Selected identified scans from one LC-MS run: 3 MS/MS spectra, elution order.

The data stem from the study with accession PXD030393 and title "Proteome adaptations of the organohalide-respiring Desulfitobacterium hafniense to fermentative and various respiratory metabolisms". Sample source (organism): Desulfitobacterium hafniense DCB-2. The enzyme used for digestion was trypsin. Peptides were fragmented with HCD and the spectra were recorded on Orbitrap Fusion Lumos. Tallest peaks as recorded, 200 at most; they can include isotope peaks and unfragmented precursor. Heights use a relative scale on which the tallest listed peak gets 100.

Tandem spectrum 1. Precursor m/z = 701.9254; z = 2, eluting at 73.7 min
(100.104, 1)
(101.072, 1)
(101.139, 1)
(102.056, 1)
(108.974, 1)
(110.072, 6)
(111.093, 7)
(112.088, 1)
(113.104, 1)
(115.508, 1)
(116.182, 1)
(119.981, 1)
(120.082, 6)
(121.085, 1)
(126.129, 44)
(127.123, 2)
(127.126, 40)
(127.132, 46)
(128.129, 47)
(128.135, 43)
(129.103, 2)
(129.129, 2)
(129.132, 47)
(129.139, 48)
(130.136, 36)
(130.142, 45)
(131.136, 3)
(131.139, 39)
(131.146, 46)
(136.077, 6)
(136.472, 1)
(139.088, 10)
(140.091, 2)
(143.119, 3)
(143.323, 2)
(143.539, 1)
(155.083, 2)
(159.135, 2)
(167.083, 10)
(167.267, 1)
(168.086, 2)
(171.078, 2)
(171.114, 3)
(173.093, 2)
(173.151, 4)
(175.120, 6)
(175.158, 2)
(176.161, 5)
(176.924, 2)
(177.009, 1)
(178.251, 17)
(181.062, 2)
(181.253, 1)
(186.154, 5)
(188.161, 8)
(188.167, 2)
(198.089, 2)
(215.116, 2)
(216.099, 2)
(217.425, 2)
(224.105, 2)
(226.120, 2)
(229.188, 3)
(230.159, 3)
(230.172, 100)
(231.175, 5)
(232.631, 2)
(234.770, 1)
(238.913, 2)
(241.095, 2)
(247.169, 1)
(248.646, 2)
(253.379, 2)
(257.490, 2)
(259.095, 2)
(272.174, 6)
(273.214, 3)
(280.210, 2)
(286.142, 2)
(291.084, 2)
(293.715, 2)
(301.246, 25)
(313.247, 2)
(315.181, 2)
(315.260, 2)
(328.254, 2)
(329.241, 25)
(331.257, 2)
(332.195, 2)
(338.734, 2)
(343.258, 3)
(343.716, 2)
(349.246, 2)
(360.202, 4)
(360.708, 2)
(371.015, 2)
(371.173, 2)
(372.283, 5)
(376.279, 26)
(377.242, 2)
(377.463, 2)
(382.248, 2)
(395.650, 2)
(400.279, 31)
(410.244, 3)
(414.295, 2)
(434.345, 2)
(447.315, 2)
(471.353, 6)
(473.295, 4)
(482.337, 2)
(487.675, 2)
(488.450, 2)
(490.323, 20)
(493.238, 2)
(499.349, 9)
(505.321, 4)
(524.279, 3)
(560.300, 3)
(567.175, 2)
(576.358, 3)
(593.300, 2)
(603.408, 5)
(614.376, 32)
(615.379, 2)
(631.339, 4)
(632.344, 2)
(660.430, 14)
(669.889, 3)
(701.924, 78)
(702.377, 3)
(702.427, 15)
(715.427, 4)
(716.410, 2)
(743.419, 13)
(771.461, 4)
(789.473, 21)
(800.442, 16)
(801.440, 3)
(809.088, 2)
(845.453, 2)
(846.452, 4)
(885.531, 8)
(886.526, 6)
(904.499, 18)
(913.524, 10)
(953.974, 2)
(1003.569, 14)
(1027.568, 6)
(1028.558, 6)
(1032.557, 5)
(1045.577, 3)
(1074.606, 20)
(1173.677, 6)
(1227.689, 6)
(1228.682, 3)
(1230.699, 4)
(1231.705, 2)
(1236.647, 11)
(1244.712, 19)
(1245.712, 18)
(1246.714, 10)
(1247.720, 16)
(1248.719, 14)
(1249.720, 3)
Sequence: [TMT6plex]-VAVDEGINK[TMT6plex]
Confidence: 99%
Competing matches: none close
Precursor neutral mass: 1401.836 Da
Peak annotations: 230.172 is cleaved tag, 701.924 is parent²⁺, 129.139 is tag reporter, 128.129 is tag reporter, 129.132 is tag reporter, 127.132 is tag reporter, 131.146 is tag reporter, 130.142 is tag reporter, 126.129 is tag reporter, 128.135 is tag reporter, 127.126 is tag reporter, 131.139 is tag reporter, 130.136 is tag reporter, 614.376 is b4, 400.279 is b2, 376.279 is y1, 301.246 is a1, 329.241 is b1, 789.473 is y5, 1074.606 is y8, 490.323 is y2, 904.499 is y6, 800.442 is b6, 702.427 is parent²⁺ M+1, 660.430 is y4, 1003.569 is y7, 743.419 is b5, 913.524 is b7, 499.349 is b3, 885.531 is a7, 1027.568 is b8, 471.353 is a3, 372.283 is a2, 603.408 is y3, 231.175 is cleaved tag M+1, 473.295 is y2-NH3, 715.427 is a5, 771.461 is y5-H2O, 143.119 is internal AV-CO, 801.440 is b6 M+1, 131.136 is tag reporter, 171.114 is internal AV, 127.123 is tag reporter, 615.379 is b4 M+1, 129.129 is tag reporter, 286.142 is internal AVD, 102.056 is imm. E

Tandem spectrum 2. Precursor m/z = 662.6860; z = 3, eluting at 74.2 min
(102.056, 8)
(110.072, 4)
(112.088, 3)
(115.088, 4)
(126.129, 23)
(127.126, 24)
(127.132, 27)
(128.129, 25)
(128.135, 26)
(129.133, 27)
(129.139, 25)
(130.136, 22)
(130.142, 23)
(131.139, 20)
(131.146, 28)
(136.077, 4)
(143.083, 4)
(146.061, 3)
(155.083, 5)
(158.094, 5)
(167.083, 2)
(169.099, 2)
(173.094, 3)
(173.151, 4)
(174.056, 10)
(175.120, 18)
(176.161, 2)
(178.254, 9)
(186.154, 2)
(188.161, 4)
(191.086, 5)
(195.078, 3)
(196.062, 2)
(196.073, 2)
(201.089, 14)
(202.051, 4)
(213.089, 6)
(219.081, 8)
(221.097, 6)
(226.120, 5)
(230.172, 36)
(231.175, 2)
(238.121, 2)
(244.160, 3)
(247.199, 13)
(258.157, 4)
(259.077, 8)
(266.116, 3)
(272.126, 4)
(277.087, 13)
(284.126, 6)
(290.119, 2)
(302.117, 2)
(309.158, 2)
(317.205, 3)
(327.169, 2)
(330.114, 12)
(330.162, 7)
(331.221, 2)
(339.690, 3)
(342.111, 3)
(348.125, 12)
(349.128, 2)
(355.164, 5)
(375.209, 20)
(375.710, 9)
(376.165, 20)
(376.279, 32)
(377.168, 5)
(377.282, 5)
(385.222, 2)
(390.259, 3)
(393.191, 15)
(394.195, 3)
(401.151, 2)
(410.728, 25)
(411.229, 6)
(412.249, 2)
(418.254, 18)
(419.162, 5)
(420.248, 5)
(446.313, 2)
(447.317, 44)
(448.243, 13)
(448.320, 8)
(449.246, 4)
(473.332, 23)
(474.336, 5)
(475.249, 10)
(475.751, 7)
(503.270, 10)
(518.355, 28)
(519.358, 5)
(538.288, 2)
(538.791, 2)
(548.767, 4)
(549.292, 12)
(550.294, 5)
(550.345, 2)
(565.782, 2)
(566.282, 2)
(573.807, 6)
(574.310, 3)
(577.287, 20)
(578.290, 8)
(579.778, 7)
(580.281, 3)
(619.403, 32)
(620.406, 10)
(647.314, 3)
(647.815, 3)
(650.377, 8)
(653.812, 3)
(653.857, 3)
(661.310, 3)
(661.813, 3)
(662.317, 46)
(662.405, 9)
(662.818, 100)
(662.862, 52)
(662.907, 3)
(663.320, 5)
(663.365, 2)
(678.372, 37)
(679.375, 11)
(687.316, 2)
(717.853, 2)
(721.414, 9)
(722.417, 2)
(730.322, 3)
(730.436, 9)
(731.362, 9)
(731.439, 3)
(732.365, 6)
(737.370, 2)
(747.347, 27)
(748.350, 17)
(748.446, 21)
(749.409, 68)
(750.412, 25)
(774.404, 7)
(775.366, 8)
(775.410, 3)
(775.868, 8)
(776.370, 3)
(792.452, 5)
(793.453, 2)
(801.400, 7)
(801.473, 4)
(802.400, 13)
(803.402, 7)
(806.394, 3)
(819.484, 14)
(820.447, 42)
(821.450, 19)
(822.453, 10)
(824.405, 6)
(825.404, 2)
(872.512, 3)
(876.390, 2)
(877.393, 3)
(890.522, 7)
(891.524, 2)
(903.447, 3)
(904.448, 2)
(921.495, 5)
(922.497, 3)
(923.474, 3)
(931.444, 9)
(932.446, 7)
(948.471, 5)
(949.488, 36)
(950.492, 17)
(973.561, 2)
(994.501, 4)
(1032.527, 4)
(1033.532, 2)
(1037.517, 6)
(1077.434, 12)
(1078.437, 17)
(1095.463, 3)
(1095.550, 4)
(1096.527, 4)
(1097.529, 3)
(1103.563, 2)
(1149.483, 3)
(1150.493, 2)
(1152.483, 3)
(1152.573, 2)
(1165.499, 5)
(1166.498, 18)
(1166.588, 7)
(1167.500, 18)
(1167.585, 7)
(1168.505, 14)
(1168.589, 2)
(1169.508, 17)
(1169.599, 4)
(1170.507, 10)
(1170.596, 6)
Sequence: [TMT6plex]-STPYAAQ[Deamidated]M[Oxidation]AAETAAK[TMT6plex]
Confidence: 99%
Competing matches: none close
Precursor neutral mass: 1985.036 Da
Peak annotations: 749.409 is b5, 447.317 is y2, 820.447 is b6, 678.372 is b4, 230.172 is cleaved tag, 949.488 is b7, 619.403 is y4, 376.279 is y1, 518.355 is y3, 131.146 is tag reporter, 127.132 is tag reporter, 129.133 is tag reporter, 128.135 is tag reporter, 129.139 is tag reporter, 750.412 is b5 M+1, 128.129 is tag reporter, 127.126 is tag reporter, 126.129 is tag reporter, 130.142 is tag reporter, 130.136 is tag reporter, 748.446 is y5, 131.139 is tag reporter, 821.450 is b6 M+1, 418.254 is b2, 950.492 is b7 M+1, 819.484 is y6, 348.125 is internal AQ[Deamidated]M[Oxidation], 679.375 is b4 M+1, 822.453 is b6 M+2, 620.406 is y4 M+1, 721.414 is a5, 730.436 is y5-H2O, 102.056 is imm. E, 448.320 is y2 M+1, 650.377 is a4, 890.522 is y7, 519.358 is y3 M+1, 792.452 is a6, 921.495 is a7, 419.162 is internal AAQ[Deamidated]M[Oxidation], 377.282 is y1 M+1, 1096.527 is b8, 1032.527 is b8-CH4SO, 136.077 is imm. Y, 272.126 is internal AAQ[Deamidated], 801.473 is y6-H2O, 1097.529 is b8 M+1, 731.439 is y5-H2O M+1, 317.205 is b1, 390.259 is a2, 872.512 is y7-H2O, 922.497 is a7 M+1, 891.524 is y7 M+1, 1033.532 is b8-CH4SO M+1, 722.417 is a5 M+1, 349.128 is internal AQ[Deamidated]M[Oxidation] M+1, 231.175 is cleaved tag M+1, 290.119 is internal M[Oxidation]AA, 793.453 is a6 M+1, 1103.563 is b9-CH4SO, 973.561 is y8-CH4SO

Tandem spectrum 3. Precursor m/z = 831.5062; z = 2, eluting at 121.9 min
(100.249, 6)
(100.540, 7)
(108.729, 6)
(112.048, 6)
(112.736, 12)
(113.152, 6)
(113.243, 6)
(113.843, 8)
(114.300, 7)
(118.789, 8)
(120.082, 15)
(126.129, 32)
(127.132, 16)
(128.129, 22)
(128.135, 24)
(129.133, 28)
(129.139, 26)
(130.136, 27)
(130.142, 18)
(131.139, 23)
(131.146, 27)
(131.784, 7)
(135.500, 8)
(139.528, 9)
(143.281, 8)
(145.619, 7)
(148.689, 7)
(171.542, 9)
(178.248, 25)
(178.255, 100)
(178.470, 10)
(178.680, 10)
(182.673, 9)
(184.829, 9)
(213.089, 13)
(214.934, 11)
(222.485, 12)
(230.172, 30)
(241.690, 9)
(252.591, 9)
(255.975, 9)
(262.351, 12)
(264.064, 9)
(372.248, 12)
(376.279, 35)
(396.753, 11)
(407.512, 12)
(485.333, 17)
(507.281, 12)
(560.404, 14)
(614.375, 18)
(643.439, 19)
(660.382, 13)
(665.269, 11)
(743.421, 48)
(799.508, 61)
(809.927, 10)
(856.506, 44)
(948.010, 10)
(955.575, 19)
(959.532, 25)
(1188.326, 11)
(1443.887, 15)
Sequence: [TMT6plex]-AALEEIVM[Oxidation]ALK[TMT6plex]
Confidence: 99%
Competing matches: none close
Precursor neutral mass: 1660.998 Da
Peak annotations: 799.508 is parent-CH4SO²⁺, 743.421 is b5, 856.506 is b6, 376.279 is y1, 126.129 is tag reporter, 230.172 is cleaved tag, 129.133 is tag reporter, 131.146 is tag reporter, 130.136 is tag reporter, 129.139 is tag reporter, 128.135 is tag reporter, 131.139 is tag reporter, 128.129 is tag reporter, 643.439 is y4-CH4SO, 955.575 is b7, 614.375 is b4, 130.142 is tag reporter, 485.333 is b3, 127.132 is tag reporter, 560.404 is y3, 372.248 is b2